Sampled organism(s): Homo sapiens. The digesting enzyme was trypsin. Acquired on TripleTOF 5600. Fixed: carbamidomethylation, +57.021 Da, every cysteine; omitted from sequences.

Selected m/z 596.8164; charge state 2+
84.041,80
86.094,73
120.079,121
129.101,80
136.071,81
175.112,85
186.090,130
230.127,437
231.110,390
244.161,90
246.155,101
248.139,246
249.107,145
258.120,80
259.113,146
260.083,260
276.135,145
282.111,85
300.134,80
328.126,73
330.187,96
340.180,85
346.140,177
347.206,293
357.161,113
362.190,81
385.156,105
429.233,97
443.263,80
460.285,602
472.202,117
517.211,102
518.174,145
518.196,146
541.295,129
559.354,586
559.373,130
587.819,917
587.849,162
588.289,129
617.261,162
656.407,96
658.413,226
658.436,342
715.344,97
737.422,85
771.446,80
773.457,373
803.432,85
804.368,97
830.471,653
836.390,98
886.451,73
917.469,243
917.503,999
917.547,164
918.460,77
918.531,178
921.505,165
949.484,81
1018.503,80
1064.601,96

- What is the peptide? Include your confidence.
  QFSGDVVLTAR
Posterior probability: 99%

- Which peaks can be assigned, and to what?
  246.155 = y2, 347.206 = y3, 460.285 = y4, 559.354 = y5, 658.436 = y6, 773.457 = y7, 830.471 = y8, 917.503 = y9, 276.135 = b2, 1018.503 = b10, 443.263 = y4-NH3, 258.120 = b2-H2O, 259.113 = b2-NH3, 346.140 = b3-NH3, 517.211 = b5-H2O, 518.196 = b5-NH3, 617.261 = b6-NH3, 715.344 = b7-H2O, 248.139 = a2, 587.819 = precursor-H2O^2, 86.094 = imm(L/I), 120.079 = imm(F)

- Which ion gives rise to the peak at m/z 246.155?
  You are looking at y2 at m/z 246.155, which corresponds to the last 2 residues (AR), charge 1+.

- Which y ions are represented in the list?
  y2, y3, y4, y5, y6, y7, y8 and y9.